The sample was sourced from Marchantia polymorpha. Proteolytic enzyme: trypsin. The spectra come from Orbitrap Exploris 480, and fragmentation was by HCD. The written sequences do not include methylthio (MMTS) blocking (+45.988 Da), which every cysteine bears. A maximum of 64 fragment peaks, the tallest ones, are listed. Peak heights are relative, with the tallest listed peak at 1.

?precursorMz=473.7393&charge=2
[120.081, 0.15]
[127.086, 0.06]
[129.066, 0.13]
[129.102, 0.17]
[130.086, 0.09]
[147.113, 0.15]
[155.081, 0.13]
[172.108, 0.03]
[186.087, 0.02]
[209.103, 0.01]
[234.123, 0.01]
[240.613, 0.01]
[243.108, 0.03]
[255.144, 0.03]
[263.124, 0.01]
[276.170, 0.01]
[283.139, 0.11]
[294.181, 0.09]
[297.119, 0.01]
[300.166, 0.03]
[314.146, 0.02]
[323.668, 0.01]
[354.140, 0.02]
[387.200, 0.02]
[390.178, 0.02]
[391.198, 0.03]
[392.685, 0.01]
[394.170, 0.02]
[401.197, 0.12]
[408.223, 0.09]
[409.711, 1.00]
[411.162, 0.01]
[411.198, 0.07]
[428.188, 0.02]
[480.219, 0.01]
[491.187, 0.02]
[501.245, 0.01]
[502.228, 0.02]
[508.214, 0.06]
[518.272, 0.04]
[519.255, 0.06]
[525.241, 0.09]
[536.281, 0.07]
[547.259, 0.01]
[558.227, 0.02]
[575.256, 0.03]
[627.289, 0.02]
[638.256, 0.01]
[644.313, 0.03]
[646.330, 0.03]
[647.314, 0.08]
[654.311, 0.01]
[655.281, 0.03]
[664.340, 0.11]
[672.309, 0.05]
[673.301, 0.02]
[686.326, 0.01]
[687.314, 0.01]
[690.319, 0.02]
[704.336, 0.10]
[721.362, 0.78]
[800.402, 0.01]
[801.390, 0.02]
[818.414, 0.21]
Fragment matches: 120.081: imm. F | 127.086: int(PG-CO) | 129.066: b2 | 129.102: y1-H2O | 130.086: y1-NH3 | 147.113: y1 | 155.081: int(PG) | 186.087: int(GQ) | 243.108: int(QN) | 255.144: a4 | 276.170: y2-H2O | 283.139: b4 | 294.181: y2 | 314.146: int(GQQ) | 390.178: int(QNF) | 391.198: y3-NH3 | 394.170: b5-NH3 | 401.197: y7-NH3++ | 408.223: y3 | 409.711: y7++ | 411.198: b5 | 428.188: int(GQQN) | 518.272: y4-H2O | 519.255: y4-NH3 | 525.241: int(PGQQN) | 536.281: y4 | 647.314: y5-NH3 | 664.340: y5 | 672.309: int(PGQQNF) | 704.336: y6-NH3 | 721.362: y6 | 801.390: y7-NH3 | 818.414: y7
Likeliest peptide: GAPGQQNFK - high
Modified residues: none | Precursor error: -2.9 ppm | Bonds covered: 7 of 8 | Order not shown by the fragments: G1-A2